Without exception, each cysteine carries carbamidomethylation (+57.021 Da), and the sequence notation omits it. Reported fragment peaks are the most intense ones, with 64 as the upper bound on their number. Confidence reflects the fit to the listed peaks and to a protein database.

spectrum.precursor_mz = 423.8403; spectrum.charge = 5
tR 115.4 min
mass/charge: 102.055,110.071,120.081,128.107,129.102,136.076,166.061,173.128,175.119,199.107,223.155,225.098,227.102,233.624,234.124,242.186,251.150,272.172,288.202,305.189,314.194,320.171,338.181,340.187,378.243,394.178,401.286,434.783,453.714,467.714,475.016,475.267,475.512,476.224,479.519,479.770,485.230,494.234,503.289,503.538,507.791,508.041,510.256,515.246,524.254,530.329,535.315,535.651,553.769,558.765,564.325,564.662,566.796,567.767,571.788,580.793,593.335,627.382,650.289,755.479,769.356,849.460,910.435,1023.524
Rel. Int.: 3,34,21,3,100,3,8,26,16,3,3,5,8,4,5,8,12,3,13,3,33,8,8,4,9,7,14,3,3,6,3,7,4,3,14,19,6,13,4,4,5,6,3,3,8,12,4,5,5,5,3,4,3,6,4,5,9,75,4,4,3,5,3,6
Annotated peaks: 175.119 y1 +R, 288.202 y2 +L, 401.286 y3 +L, 530.329 y4 +E, 627.382 y5 +P, 314.194 y5++, 755.479 y6 +K, 378.243 y6++, 434.783 y7++ +L, 535.315 y13+++, 564.325 y14+++ +S, 593.335 y15+++ +S, 338.181 b3 +SIH, 494.234 b9++, 567.767 b10++ +F, 305.189 y5-H2O++, 320.171 b3-H2O, 485.230 b9-H2O++, 558.765 b10-H2O++, 173.128 a2, 199.107 int(PE-CO), 223.155 int(IH-CO), 225.098 int(HS), 227.102 int(PE), 242.186 int(LK), 251.150 int(IH), 340.187 int(PEL), 476.224 int(GFRD), 102.055 imm(E), 110.071 imm(H), 120.081 imm(F), 535.651 y13+++ M+1, 564.662 y14+++ M+1
Peptide call: SIHSSGFRDFLLKPELLR
ID confidence: 0.99
Monoisotopic mass: 2114.1637 Da; Precursor mass error: +0.7 ppm; Bond coverage: 12 of 17; Order not fixed by the main ion series: S1-H3, G6-D9

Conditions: Organism of origin: Homo sapiens. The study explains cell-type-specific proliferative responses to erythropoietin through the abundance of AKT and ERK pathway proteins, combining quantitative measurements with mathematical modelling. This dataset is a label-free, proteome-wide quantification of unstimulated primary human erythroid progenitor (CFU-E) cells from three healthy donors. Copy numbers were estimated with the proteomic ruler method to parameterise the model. The sample: strain: primary erythroid progenitor (CFU-E) cells; material: whole cell lysate; clinical group: healthy donor; treatment: unstimulated, growth factor deprived; method: label-free LC-MS/MS, Q Exactive. Frag. method: HCD.